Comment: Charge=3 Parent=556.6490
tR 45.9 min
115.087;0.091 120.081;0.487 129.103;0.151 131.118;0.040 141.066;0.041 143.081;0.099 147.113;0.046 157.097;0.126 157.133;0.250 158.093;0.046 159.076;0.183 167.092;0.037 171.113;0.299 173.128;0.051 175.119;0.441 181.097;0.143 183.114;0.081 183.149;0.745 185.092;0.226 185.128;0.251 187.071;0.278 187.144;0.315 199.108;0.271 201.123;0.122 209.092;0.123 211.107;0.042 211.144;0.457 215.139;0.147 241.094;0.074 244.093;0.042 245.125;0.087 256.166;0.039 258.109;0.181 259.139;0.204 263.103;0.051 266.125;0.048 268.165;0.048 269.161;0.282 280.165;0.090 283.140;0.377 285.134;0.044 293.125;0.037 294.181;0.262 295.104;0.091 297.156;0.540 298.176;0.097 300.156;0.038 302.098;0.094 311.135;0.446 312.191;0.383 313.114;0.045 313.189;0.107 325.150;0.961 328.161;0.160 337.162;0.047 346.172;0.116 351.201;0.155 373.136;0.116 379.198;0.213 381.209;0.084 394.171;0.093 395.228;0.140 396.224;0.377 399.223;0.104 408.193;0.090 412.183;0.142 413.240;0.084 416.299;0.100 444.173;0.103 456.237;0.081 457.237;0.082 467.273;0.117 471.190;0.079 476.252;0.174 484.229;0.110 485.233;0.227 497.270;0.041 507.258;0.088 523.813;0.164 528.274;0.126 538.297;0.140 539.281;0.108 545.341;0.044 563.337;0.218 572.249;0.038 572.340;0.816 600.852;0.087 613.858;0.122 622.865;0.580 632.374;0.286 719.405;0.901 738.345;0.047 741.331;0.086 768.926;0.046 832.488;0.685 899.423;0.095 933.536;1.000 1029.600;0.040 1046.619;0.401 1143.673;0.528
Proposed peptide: LN[-17.0265]GGVTPLTLSSELKR
P(correct): 70%
Fragment ions:
- 175.119: y1
- 416.299: y3
- 545.341: y4
- 632.374: y5
- 719.405: y6
- 832.488: y7
- 933.536: y8
- 467.273: y8^2+
- 1046.619: y9
- 523.813: y9^2+
- 1143.673: y10
- 572.340: y10^2+
- 622.865: y11^2+
- 211.107: b2
- 325.150: b4
- 158.093: y1-NH3
- 351.201: y6-H2O^2+
- 1029.600: y9-NH3
- 563.337: y10-H2O^2+
- 613.858: y11-H2O^2+
- 768.926: y15-H2O^2+
- 507.258: b6-H2O
- 183.114: a2
- 297.156: a4
- 280.165: int VTP-H2O
- 294.181: int TPL-H2O
- 298.176: int VTP
- 311.135: int N[-17.0265]GGV
- 312.191: int TPL
- 413.240: int TPLT

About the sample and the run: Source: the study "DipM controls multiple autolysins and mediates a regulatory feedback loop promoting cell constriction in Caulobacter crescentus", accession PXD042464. The material is from Caulobacter vibrioides. Sample details: strain: NA1000 derivative; material: cells; extract: anti-FLAG co-immunoprecipitation after formaldehyde crosslinking. The proteins had been digested by trypsin. For these measurements the instrument was Q Exactive Plus and fragmentation was done by HCD.